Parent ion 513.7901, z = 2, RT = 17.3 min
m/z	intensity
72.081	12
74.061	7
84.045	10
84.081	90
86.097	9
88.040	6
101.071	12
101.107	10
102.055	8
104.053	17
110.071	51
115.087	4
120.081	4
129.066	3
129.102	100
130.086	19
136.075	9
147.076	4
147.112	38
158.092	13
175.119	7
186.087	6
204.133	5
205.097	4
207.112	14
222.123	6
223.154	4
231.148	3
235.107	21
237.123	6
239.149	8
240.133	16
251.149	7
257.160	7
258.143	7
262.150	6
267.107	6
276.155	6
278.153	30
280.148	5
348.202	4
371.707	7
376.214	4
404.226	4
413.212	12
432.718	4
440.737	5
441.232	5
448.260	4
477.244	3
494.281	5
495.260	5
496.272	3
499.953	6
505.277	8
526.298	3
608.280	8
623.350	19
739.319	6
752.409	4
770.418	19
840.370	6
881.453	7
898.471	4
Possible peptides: {"KQFPLHEK": 0.99}
Modifications: none | Calculated monoisotopic mass: 1025.5658 Da | Precursor error: -0.2 ppm | Share of listed intensity explained: 66% | Backbone bonds with an ion: 7 of 7 | Source protein: Midasin (MDN1, Q9NU22) | Observed mass: 1025.566 Da
Peak annotations:
84.045,immonium E-H2O
84.081,immonium K-NH3
86.097,immonium L/I
101.071,immonium Q
101.107,a1
102.055,immonium E
110.071,immonium H
120.081,immonium F
129.102,y1-H2O
130.086,y1-NH3
147.112,y1
239.149,b2-H2O
240.133,b2-NH3
257.160,b2
258.143,y2-H2O
276.155,y2
348.202,int PLH
376.214,b6++
404.226,b3
413.212,y3
440.737,b7++
441.232,y7-NH3++
477.244,int PLHE
505.277,precursor-NH3++
526.298,y4
623.350,y5
752.409,y6-H2O
770.418,y6
881.453,y7-NH3
898.471,y7

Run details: Species of origin: Homo sapiens. Sample details: strain: K562; treatment: none (nuclear proteome); extract: nuclear extract, FASP digest; method: label-free, SAX fractionation; fraction: SAX pH 11. Digestion was done with trypsin. Fragmentation: HCD.